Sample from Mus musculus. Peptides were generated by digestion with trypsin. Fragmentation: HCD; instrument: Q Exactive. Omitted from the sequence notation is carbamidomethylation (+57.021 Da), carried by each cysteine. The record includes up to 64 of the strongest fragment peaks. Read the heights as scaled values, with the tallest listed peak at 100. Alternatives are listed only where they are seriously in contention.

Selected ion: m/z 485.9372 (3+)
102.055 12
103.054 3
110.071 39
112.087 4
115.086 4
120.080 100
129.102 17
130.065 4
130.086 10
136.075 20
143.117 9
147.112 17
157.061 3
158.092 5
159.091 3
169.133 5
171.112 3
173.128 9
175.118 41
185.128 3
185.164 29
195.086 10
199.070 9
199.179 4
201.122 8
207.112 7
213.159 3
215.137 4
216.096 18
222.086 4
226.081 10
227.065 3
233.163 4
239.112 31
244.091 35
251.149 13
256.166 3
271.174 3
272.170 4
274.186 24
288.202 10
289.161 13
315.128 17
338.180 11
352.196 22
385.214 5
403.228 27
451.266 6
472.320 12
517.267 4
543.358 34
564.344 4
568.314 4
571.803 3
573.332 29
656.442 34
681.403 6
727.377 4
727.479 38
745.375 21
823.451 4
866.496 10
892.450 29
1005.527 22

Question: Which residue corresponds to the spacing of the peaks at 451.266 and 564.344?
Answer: A residue mass of 113.084, that of leucine or isoleucine (L/I), matches the observed gap of 113.078.

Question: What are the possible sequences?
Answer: LVTHLFGDGLEVR
Reliability: very strong, 99%
Runners-up: nothing close

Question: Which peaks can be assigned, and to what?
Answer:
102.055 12 imm E
103.054 3 ?
110.071 39 imm H
112.087 4 imm R-NH3
115.086 4 ?
120.080 100 imm F
129.102 17 ?
130.065 4 ?
130.086 10 ?
136.075 20 ?
143.117 9 internal-GL-CO
147.112 17 ?
157.061 3 ?
158.092 5 y1-NH3
159.091 3 ?
169.133 5 ?
171.112 3 internal-GL
173.128 9 internal-VT-CO
175.118 41 y1
185.128 3 ?
185.164 29 a2
195.086 10 ?
199.070 9 ?
199.179 4 ?
201.122 8 internal-VT
207.112 7 ?
213.159 3 b2
215.137 4 ?
216.096 18 ?
222.086 4 ?
226.081 10 ?
227.065 3 ?
233.163 4 ?
239.112 31 internal-TH
244.091 35 ?
251.149 13 internal-HL
256.166 3 ?
271.174 3 ?
272.170 4 ?
274.186 24 y2
288.202 10 ?
289.161 13 ?
315.128 17 ?
338.180 11 internal-VTH
352.196 22 internal-THL
385.214 5 y3-H2O
403.228 27 y3
451.266 6 b4
472.320 12 ?
517.267 4 ?
543.358 34 ?
564.344 4 b5
568.314 4 ?
571.803 3 y10^2
573.332 29 y5
656.442 34 ?
681.403 6 ?
727.377 4 y7-H2O
727.479 38 ?
745.375 21 y7
823.451 4 ?
866.496 10 ?
892.450 29 y8
1005.527 22 y9
Apparently also in the isolation window: NEALAALLR [z=2] - b2 244.091, y2 288.202, b3 315.128, y4 472.320, y5 543.358, y6 656.442, y7 727.479